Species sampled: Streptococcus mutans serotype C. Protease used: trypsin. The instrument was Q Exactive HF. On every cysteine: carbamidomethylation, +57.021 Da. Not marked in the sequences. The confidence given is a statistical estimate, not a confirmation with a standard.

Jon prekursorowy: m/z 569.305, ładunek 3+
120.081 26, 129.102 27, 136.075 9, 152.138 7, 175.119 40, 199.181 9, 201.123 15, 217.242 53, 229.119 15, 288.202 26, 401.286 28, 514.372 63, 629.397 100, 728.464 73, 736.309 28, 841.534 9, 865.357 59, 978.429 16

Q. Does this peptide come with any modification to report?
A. No modification to report.

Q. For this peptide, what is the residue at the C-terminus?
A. It is arginine (R).

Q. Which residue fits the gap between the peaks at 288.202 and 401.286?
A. The separation is 113.084, consistent with leucine or isoleucine (L/I) at residue mass 113.084.

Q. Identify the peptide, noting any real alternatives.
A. KYEDAEEIVDLLIR (99%)

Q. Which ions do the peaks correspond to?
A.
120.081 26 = unassigned, 129.102 27 = unassigned, 136.075 9 = imm Y, 152.138 7 = unassigned, 175.119 40 = y1, 199.181 9 = unassigned, 201.123 15 = internal DL-CO, 217.242 53 = unassigned, 229.119 15 = internal DL, 288.202 26 = y2, 401.286 28 = y3, 514.372 63 = y4, 629.397 100 = y5, 728.464 73 = y6, 736.309 28 = b6, 841.534 9 = y7, 865.357 59 = b7, 978.429 16 = b8